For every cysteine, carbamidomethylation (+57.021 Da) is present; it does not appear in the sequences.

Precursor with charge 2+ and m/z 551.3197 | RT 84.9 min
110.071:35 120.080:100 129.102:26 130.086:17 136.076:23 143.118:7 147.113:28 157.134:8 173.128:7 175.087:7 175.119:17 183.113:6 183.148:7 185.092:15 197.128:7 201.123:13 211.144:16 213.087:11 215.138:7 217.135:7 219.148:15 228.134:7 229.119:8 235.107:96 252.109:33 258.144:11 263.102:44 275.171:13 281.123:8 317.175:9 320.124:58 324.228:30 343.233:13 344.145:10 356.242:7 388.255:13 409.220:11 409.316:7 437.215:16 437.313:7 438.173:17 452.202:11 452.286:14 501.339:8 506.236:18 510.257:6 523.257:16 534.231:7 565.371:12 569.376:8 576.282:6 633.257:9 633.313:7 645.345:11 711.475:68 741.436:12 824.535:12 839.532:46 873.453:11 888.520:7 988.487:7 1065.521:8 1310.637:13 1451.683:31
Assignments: 147.11 -> y1; 275.17 -> y2; 388.26 -> y3; 501.34 -> y4; 711.48 -> y6; 356.24 -> y6^2; 839.53 -> y8; 263.10 -> b2; 320.12 -> b3; 129.10 -> y1-H2O; 130.09 -> y1-NH3; 258.14 -> y2-NH3; 235.11 -> a2; 183.15 -> PL-CO internal; 211.14 -> PL internal; 324.23 -> PLL internal; 437.31 -> PLLI internal; 565.37 -> PLLIQ internal; 120.08 -> immonium F
Call: DFGAPLLIQK
Certainty: 0.99
Alternatives: none
Calculated monoisotopic mass: 1100.6230 Da | Precursor mass error: +1.7 ppm | Share of listed intensity explained: 53% | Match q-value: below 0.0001 | Residues the ladder does not order: D1-F2, P5-L6

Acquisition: Conditions of this sample: organism: Cuerna striata; material: spermatostyles (pooled from several males); extract: SDS-PAGE gel slice, in-gel tryptic digest; fraction: gel slice 2. The digestion used trypsin. The mass spectrometer used for acquisition was Orbitrap Fusion Lumos.